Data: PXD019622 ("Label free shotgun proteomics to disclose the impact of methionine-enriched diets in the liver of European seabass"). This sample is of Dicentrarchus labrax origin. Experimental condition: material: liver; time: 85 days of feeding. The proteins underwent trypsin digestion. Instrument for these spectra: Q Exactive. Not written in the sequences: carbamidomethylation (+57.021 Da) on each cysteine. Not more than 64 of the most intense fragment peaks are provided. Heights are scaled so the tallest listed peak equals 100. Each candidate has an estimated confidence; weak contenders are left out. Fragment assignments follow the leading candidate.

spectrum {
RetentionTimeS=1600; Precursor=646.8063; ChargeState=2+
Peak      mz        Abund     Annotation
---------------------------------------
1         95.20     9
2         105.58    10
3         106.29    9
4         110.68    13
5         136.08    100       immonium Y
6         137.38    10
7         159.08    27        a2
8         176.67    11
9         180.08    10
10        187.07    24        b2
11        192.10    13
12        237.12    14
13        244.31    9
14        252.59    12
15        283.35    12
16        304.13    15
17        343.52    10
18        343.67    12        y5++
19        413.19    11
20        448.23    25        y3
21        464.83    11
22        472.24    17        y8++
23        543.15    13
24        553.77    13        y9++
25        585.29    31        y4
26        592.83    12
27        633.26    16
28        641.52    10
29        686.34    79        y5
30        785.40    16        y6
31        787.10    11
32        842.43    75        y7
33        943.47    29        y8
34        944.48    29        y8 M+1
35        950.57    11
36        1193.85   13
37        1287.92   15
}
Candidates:
* GEYTGVTHCLR: 99%
PTMs: only the fixed ones; Elemental formula: C54H85N17O18S; Monoisotopic mass: 1291.5979 Da; Precursor mass error: +0.1 ppm; Explained intensity: 63%; Bond coverage: 7 of 10; Source protein: Mitochondrial dicarboxylate carrier (slc25a10b, A0A8P4GS38); Organism: Dicentrarchus labrax; Order not shown by the fragments: G1-E2, C9-R11